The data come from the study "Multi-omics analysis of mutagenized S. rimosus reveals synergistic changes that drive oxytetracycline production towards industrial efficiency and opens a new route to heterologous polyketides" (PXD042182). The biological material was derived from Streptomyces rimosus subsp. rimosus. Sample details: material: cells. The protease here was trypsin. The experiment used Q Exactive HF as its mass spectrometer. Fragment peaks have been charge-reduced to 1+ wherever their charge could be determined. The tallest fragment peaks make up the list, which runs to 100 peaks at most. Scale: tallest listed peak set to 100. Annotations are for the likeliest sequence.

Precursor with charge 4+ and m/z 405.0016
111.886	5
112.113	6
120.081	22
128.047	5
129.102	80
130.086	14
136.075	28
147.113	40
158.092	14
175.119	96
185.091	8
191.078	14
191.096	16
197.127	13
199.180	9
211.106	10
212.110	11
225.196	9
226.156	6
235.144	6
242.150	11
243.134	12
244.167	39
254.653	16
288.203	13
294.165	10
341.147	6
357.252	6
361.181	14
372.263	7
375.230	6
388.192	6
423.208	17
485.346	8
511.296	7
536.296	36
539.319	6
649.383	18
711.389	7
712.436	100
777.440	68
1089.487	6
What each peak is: {"y(1)-H2O": 129.102, "y(1)-NH3": 130.086, "y(1)": 147.113, "b(3)²⁺": 212.110, "y(2)-H2O": 226.156, "y(2)": 244.167, "b(2)": 294.165, "y(3)": 372.263, "b(3)": 423.208, "y(4)": 485.346, "b(4)": 536.296, "b(5)": 649.383, "b(6)": 777.440}
Rank 1: RHEILQLELLKPK, firm
Modified residues: none
Precursor mass error: -0.0 ppm
Explained intensity: 42%
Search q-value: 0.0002
Protein match: ABC transporter domain-containing protein (SRIMR7_31535, A0ABY3Z8R0)
Location: 155-167